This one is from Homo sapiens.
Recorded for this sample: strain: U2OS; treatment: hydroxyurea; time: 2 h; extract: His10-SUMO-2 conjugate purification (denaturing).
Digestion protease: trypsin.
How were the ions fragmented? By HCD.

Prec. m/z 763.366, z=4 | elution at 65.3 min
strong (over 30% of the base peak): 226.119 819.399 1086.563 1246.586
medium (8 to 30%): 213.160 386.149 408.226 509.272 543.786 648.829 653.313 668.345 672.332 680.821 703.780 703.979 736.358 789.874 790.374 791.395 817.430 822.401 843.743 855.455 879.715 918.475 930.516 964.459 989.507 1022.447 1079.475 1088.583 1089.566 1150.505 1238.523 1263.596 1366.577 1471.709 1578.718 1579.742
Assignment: VLSEAGSAARFSC[+57.0215]NQPQC[+57.0215]PAVFYTFNK as its M+1 isotope
Estimated probability: 90%
Other contenders: none
Modified residues: carbamidomethylation on C13 and carbamidomethylation on C18; Molecular formula: C134H201N37O41S2; Matched intensity: 62%; Backbone bonds with an ion: 11 of 26; Source protein: Zinc finger protein Rlf (RLF, Q13129)
Peak labels:
b2 213.160
QP internal 226.119
PQC[+57.0215] internal 386.149
y3 408.226
y4 509.272
y9++ 543.786
y5 672.332
y12++ 736.358
b15++ 789.874
b15++ isotope 790.374
y13-H2O++ 791.395
y6 819.399
y7 918.475
y8 989.507
b19-NH3++ 1022.447
y9 1086.563
b11 1089.566
y10 1246.586
y12 1471.709
b15 1578.718